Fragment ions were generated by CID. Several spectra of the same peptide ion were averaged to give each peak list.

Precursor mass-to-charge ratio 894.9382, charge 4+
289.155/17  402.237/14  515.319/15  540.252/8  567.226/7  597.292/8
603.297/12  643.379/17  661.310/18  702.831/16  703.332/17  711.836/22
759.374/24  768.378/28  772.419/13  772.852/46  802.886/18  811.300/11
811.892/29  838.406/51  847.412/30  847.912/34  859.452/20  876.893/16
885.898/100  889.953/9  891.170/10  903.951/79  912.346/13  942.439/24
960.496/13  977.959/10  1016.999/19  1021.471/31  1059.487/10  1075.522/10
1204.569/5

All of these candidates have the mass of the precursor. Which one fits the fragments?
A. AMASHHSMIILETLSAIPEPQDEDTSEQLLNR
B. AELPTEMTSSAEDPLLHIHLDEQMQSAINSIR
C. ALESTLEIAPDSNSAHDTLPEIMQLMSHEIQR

A (AMASHHSMIILETLSAIPEPQDEDTSEQLLNR).

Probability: 99%
Fragment annotation:
| m/z | ion |
|---|---|
| 289.16 | y2 |
| 402.24 | y3 |
| 515.32 | y4 |
| 540.25 | b10++ |
| 567.23 | int PEPQD |
| 643.38 | y5 |
| 661.31 | b12++ |
| 702.83 | b13-H2O++ |
| 703.33 | b13-H2O++ 13C |
| 711.84 | b13++ |
| 759.37 | b14-H2O++ |
| 768.38 | b14++ |
| 772.42 | y6 |
| 772.85 | y13++ |
| 802.89 | b15-H2O++ |
| 811.89 | b15++ |
| 838.41 | b16-H2O++ |
| 847.41 | b16++ |
| 847.91 | b16++ 13C |
| 859.45 | y7 |
| 876.89 | y15-H2O++ |
| 885.90 | y15++ |
| 903.95 | b17++ |
| 942.44 | y16++ |
| 960.50 | y8 |
| 977.96 | y17++ |
| 1017.00 | b19++ |
| 1021.47 | y18++ |
| 1075.52 | y9 |
| 1204.57 | y10 |